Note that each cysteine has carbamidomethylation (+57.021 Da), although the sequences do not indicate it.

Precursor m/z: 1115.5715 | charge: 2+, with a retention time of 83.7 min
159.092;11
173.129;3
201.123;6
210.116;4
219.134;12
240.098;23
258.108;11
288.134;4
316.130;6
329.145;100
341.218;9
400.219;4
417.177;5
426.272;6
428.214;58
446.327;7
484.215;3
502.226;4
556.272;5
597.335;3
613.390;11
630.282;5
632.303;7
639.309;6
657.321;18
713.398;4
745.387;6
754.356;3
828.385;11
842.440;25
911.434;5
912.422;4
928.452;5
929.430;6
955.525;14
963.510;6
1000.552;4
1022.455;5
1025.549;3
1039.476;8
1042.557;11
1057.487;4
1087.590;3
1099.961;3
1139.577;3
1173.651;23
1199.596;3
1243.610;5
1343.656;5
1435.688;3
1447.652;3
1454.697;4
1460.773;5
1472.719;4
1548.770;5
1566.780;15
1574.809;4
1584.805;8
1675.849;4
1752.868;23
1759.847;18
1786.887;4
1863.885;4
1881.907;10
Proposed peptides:
#1 [+42.0106]-SQAVQTNGTQPLSKTWELSL | confident, 99%
Molecular formula: C97H156N26O34
Calculated mass: 2229.1277 Da
Precursor error: +0.3 ppm
Bond coverage: 10 of 19
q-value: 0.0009
From protein: E3 ubiquitin-protein ligase RING2 (RNF2, Q99496)
Observed mass: 2229.128 Da
Order not fixed by the main ion series: S1-Q2, N7-G8, P11-L12, S13-L18, S19-L20
Fragment annotation: 159.092: imm W, 201.123: y2-H2O, 219.134: y2, 240.098: b2-H2O, 258.108: b2, 288.134: int(TW), 316.130: int(WE), 329.145: b3, 400.219: a4, 417.177: int(TWE), 426.272: int(PLSK), 428.214: b4, 556.272: b5, 639.309: b6-H2O, 657.321: b6, 713.398: int(PLSKTW), 828.385: b8, 929.430: b9, 963.510: y8, 1039.476: b10-H2O, 1057.487: b10, 1173.651: y10, 1566.780: b15-NH3, 1752.868: b16-NH3, 1881.907: b17-NH3

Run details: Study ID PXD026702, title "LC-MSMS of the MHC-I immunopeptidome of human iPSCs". The sample comes from Homo sapiens. No protease step here; the peptides were measured undigested. MS instrument: Q Exactive HF.